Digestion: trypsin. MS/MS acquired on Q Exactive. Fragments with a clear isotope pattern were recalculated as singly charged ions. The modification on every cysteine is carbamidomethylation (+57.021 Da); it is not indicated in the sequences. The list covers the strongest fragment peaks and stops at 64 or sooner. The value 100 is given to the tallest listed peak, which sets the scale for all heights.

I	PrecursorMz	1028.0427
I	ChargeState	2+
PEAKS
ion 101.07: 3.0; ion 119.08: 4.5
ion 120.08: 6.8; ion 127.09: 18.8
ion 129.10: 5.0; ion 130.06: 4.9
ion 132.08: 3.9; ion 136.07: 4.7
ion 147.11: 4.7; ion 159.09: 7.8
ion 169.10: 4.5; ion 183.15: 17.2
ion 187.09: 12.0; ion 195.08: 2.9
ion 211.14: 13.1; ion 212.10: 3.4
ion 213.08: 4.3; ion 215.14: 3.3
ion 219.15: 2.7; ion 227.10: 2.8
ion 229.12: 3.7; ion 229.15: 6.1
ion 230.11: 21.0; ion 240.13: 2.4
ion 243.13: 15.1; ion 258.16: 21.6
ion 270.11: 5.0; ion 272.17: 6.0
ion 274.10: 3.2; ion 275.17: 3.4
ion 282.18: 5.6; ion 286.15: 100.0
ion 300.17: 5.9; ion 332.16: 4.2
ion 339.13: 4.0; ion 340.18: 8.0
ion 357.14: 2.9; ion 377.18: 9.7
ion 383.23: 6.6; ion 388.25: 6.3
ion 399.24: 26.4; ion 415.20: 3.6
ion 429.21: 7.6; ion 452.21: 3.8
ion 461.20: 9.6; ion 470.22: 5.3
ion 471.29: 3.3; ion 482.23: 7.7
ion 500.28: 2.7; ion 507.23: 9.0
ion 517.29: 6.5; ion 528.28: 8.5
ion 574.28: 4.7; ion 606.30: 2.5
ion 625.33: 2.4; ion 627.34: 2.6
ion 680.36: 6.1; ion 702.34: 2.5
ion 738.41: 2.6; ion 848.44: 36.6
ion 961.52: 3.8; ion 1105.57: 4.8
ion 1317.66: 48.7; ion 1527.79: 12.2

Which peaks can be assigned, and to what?
147.11 y1 +K
275.17 y2 +Q
388.25 y3 +I
517.29 y4 +E
680.36 y5 +Y
848.44 y7 +PA
961.52 y8 +L
1105.57 y10 +GS
1317.66 y12 +PD
1527.79 y14 +PL
286.15 b2 +VW
399.24 b3 +L
528.28 b4 +E
625.33 b5 +P
738.41 b6 +L
129.10 y1-H2O
258.16 a2
500.28 a4
169.10 PA internal
183.15 PL-CO internal
211.14 PL internal
213.08 PD internal
215.14 LE-CO internal
227.10 EP internal
243.13 LE internal
270.11 PDG internal
272.17 WL-CO internal
282.18 LPA internal
300.17 WL internal
332.16 PAY internal
340.18 LEP internal
357.14 PDGS internal
429.21 WLE internal
461.20 PAYE internal
470.22 PDGSL internal
574.28 PAYEI internal
702.34 PAYEIQ internal
101.07 immonium Q
136.07 immonium Y
159.09 immonium W

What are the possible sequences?
VWLEPLPDGSLPAYEIQK, very high

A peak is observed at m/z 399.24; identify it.
m/z 399.24 is labelled b3, which refers to the first 3 residues (VWL), charge 1+.

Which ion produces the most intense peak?
m/z 286.15 is b2: the first 2 residues (VW), charge 1+.

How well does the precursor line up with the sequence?
Compared with the calculated m/z (1028.0435), the error amounts to -0.8 ppm.